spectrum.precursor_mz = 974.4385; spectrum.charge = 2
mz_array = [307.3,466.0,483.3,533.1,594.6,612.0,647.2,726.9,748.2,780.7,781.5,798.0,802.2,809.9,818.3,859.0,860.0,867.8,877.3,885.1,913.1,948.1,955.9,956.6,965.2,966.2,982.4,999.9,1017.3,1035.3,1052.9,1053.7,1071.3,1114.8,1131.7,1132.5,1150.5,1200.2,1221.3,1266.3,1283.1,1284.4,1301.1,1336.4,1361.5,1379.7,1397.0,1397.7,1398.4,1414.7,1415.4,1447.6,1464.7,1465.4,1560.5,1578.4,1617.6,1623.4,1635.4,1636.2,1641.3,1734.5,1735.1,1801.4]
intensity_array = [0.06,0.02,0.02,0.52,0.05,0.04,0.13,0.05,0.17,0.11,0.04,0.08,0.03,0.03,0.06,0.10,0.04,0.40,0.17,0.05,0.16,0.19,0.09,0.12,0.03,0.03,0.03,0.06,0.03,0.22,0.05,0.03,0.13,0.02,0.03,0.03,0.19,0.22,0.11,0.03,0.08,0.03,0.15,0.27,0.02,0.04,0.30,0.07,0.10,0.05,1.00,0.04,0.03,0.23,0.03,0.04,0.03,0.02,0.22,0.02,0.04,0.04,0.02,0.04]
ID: NVVGLEDADSAETNPEC[Carbamidomethyl]K [99%]
Mods: carbamidomethylation on C17; Chemical formula: C78H126N22O34S; Matched intensity: 74%; Bonds covered: 14 of 17; Protein: CTP synthase (pyrG, A0A2T5IF39); Protein positions: 395-412; Organism: Trichococcus patagoniensis; Order taken from the database: N1-V2, P15-C17
Fragment ions: 466.0: b5-17 | 483.3: b5 | 533.1: y4 | 647.2: y5 | 748.2: y6 | 780.7: y14-18^2+ | 818.3: y15^2+ | 859.0: y16-18^2+ or y7-18 | 867.8: y16^2+ | 877.3: y7 | 913.1: b9 | 948.1: y8 | 965.2: precursor-18^2+ | 982.4: b10-18 | 1017.3: y9-18 | 1035.3: y9 | 1071.3: b11 | 1150.5: y10 | 1200.2: b12 | 1221.3: y11 | 1284.4: b13-17 | 1336.4: y12 | 1398.4: b14-17 | 1415.4: b14 | 1447.6: y13-18 | 1465.4: y13 | 1560.5: y14-18 | 1578.4: y14 | 1617.6: y15-18 | 1635.4: y15 | 1636.2: y15 iso1 | 1734.5: y16 | 1801.4: b17

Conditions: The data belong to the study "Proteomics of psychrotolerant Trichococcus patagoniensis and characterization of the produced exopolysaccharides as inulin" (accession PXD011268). Sample organism: Trichococcus patagoniensis. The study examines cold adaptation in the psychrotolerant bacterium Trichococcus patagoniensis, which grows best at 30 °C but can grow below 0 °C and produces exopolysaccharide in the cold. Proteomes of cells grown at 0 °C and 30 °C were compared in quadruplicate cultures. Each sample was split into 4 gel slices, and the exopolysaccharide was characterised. Protein digestion was performed with trypsin. Instrument used: LTQ Orbitrap. Fragmentation used: CID. Low-resolution MS/MS; allow 0.5 m/z on fragment masses.